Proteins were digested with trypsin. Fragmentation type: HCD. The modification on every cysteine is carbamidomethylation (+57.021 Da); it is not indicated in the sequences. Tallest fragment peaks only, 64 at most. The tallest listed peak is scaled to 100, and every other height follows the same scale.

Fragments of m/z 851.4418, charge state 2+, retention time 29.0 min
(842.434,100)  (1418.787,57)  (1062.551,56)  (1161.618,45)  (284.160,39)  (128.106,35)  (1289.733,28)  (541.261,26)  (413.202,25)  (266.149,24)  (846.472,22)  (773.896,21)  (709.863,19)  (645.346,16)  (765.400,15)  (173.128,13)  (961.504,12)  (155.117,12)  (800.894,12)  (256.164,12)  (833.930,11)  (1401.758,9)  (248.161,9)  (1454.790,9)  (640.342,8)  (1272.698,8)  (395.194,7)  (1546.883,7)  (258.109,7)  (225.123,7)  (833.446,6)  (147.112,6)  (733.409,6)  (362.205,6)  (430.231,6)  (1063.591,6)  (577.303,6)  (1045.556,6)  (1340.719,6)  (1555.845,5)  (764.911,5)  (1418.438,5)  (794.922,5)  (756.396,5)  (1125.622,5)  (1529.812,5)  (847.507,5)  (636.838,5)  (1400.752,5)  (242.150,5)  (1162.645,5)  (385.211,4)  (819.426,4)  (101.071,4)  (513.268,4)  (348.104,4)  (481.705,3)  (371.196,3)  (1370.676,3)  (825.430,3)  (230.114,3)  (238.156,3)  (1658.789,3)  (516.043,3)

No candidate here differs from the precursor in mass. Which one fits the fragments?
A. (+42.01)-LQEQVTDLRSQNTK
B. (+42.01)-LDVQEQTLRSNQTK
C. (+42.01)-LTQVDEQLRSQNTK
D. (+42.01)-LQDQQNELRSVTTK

Answer: A

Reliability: 99%
Peak labels:
101.071 → immonium Q
128.106 → a1+
147.112 → y1+
230.114 → int QE-CO
248.161 → y2+
256.164 → a2+
258.109 → int QE
266.149 → b2-H2O+
284.160 → b2+
362.205 → y3+
385.211 → a3+
395.194 → b3-H2O+
413.202 → b3+
513.268 → a4+
541.261 → b4+
577.303 → y5+
636.838 → y11-NH3++
640.342 → b5+
645.346 → y11++
709.863 → y12++
733.409 → y6+
773.896 → y13++
842.434 → p-H2O++
846.472 → y7+
961.504 → y8+
1062.551 → y9+
1161.618 → y10+